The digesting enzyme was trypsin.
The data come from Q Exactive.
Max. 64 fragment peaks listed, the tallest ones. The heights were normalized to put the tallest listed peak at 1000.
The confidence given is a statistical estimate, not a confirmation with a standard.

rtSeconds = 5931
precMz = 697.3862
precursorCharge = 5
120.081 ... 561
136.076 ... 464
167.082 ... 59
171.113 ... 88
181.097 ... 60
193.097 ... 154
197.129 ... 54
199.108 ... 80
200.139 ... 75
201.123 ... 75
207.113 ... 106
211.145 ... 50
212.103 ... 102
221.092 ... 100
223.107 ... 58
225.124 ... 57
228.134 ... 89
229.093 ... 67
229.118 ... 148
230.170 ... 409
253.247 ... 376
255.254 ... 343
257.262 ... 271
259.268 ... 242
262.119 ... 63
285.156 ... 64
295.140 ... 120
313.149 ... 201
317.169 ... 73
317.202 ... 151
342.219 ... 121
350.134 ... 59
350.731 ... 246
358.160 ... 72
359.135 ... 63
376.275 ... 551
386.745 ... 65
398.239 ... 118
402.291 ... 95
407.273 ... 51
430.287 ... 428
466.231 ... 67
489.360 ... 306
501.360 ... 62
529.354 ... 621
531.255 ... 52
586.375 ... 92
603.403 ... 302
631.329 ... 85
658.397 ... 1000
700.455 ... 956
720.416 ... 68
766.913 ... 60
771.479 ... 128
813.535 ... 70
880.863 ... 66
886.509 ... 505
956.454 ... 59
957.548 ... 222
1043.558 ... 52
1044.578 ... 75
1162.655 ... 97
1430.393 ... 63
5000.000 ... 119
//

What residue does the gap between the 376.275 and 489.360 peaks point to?
With a residue mass of 113.084, leucine or isoleucine (L/I) matches the gap of 113.085.

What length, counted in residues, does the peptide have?
Number of residues: 27.

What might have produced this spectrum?
1) (+229.16)-SLVELDASFNNLSYLPTNIGYELPNLK(+229.16) - 99%

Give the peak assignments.
658.397  b4
700.455  y4
529.354  b3
120.081  Imm-F
376.275  y1
886.509  b6
136.076  Imm-Y
430.287  b2
230.170  intact tag
489.360  y2
603.403  y3
350.731  y4^2
957.548  b7
313.149  PTN internal
193.097  GY-CO internal
317.202  b1
229.118  VE internal
771.479  b5
342.219  y4-NH3^2
295.140  PTN-H2O internal
212.103  PN internal
221.092  GY internal
402.291  a2
586.375  y3-NH3
228.134  NL internal
171.113  IG internal
199.108  PT internal
1044.578  b8
201.123  LS internal
200.139  NL-CO internal
358.160  ELD internal
813.535  y5
229.093  NN internal
285.156  NIG internal
262.119  FN internal
501.360  a3
181.097  PT-H2O internal
350.134  GYE internal
407.273  y5^2
211.145  LP internal